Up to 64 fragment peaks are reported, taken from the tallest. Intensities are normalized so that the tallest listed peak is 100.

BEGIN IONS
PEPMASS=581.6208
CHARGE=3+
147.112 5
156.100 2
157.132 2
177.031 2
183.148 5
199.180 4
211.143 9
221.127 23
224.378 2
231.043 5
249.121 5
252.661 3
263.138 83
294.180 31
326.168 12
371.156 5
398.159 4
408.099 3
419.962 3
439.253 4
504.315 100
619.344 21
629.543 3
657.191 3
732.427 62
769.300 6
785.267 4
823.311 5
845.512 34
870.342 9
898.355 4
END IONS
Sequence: TFC[Glutathione]QLILDPIFK
Confidence: 90%
Elemental formula: C79H123N17O23S2; Calculated monoisotopic mass: 1741.8419 Da; Mass error: -0.8 ppm; Intensity explained: 72%; Source protein: Elongation factor 2 (EEF2, P13639); Location: 288-299; Precursor neutral mass: 1741.841 Da; Residues the ladder does not order: T1-F2, P9-I10
Assignments:
y1 147.112
internal-PI-CO 183.148
internal-PI 211.143
a2 221.127
b2 249.121
y4^2+ 252.661
y2 294.180
internal-LDP 326.168
internal-ILDP 439.253
y4 504.315
y5 619.344
b3 657.191
y6 732.427
b4 785.267
y7 845.512
a5 870.342
b5 898.355

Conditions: The origin of the sample is Homo sapiens. Conditions of this sample: strain: HCT116; material: cells; treatment: doxorubicin and biotin; dose: doxorubicin 1 µM; biotin 50 µM; time: 24 h; medium: McCoy's 5A with dialyzed FBS; extract: streptavidin enrichment of biotinylated proteins. Enzyme: trypsin. Measured on Q Exactive. Processing: isotope clusters collapsed and converted to charge 1; other peaks left as measured.